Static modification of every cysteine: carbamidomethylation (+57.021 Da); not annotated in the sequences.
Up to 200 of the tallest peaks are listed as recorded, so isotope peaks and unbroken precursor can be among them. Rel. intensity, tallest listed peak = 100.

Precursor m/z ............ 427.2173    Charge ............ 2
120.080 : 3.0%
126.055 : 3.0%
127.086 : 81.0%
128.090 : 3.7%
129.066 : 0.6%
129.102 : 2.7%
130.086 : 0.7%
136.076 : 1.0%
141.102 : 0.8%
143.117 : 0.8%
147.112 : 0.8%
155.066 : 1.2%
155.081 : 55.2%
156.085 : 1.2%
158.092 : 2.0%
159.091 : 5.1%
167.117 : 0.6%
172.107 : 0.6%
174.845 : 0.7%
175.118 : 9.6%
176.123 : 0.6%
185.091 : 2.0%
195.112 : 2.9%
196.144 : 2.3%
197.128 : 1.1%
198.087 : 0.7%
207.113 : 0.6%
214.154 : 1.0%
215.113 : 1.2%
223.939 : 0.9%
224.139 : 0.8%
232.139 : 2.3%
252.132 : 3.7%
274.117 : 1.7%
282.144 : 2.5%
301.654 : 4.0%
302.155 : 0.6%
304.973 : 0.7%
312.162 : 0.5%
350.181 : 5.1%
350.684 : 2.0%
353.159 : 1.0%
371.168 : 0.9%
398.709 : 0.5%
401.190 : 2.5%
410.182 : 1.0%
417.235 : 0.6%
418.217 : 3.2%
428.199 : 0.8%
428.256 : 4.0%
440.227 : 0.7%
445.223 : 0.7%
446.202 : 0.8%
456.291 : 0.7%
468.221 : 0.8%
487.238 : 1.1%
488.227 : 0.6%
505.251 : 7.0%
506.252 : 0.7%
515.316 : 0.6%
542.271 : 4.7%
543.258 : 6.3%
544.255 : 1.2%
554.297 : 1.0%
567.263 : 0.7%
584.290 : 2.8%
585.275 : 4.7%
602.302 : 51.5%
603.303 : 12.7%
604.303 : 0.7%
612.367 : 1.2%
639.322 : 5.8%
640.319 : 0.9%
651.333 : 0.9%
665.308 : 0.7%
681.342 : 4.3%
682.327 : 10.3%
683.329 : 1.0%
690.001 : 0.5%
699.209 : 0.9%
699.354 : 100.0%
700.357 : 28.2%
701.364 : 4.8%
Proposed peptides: {"GPPPSWGR": 0.99}
Mods: none
Calculated monoisotopic mass: 852.4242 Da
Mass error: -4.9 ppm
Bonds covered: 7 of 7
Taxon: Mus musculus
Order not fixed by the main ion series: none
Fragment ions: 699.354 -> y6, 127.086 -> a2, 155.081 -> b2, 602.302 -> y5, 700.357 -> y6+i, 603.303 -> y5+i, 682.327 -> y6-NH3, 175.118 -> y1, 505.251 -> y4, 350.181 -> y6²⁺, 159.091 -> immonium W, 701.364 -> y6+2i, 585.275 -> y5-NH3, 681.342 -> y6-H2O, 301.654 -> y5²⁺, 128.090 -> a2+i, 252.132 -> b3, 418.217 -> y3, 195.112 -> int(PP), 584.290 -> y5-H2O, 282.144 -> int(PPS), 401.190 -> y3-NH3, 232.139 -> y2, 158.092 -> y1-NH3, 185.091 -> int(PS), 350.684 -> y6²⁺+i, 274.117 -> int(SW), 215.113 -> y2-NH3, 156.085 -> b2+i, 487.238 -> y4-H2O, 683.329 -> y6-NH3+i, 353.159 -> int(PSW-H2O), 371.168 -> int(PSW), 468.221 -> int(PPSW), 224.139 -> a3, 604.303 -> y5+2i, 506.252 -> y4+i, 488.227 -> y4-NH3, 302.155 -> y5²⁺+i, 176.123 -> y1+i, 167.117 -> int(PP-CO), 398.709 -> y7²⁺

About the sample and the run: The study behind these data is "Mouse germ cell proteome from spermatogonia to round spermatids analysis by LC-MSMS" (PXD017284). Sample origin: Mus musculus. Sample details: material: male germ cells; fraction: fraction 3. The digest was prepared with trypsin. Setup: Q Exactive HF, HCD.